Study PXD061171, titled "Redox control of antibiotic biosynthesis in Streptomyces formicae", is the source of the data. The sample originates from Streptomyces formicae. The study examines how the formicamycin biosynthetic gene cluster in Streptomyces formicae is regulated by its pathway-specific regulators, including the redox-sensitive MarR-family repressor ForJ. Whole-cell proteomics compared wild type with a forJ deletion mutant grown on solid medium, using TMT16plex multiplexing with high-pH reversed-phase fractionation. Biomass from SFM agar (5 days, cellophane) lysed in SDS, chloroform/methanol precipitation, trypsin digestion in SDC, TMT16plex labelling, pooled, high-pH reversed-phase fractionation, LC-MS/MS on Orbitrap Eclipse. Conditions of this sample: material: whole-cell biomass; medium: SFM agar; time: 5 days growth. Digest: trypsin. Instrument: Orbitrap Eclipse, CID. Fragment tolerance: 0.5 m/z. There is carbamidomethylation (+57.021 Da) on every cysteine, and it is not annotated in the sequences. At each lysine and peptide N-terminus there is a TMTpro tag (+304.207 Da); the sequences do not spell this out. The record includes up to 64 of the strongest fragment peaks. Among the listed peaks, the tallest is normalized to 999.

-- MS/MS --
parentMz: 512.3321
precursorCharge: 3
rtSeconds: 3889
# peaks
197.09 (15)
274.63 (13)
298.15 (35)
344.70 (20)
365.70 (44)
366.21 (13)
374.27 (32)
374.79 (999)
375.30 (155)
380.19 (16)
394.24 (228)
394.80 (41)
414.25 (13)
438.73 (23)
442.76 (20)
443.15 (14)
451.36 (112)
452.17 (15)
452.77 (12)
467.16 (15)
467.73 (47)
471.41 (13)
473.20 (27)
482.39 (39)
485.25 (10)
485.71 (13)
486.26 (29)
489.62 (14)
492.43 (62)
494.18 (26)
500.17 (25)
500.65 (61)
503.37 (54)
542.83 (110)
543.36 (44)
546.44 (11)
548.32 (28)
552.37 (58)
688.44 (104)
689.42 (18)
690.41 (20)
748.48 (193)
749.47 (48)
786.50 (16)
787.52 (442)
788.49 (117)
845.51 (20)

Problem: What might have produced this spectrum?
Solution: IAAAGVPVTK
Match confidence: 0.99

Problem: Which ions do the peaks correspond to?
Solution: b5(2+) 344.70 | y4(2+) 374.79 | b6(2+) 394.24 | b7(2+) 442.76 | y1 451.36 | y1+i 452.17 | b8(2+) 492.43 | b9(2+) 542.83 | y2 552.37 | b5 688.44 | b5+i 689.42 | y4 748.48 | y4+i 749.47 | b6 787.52 | b6+i 788.49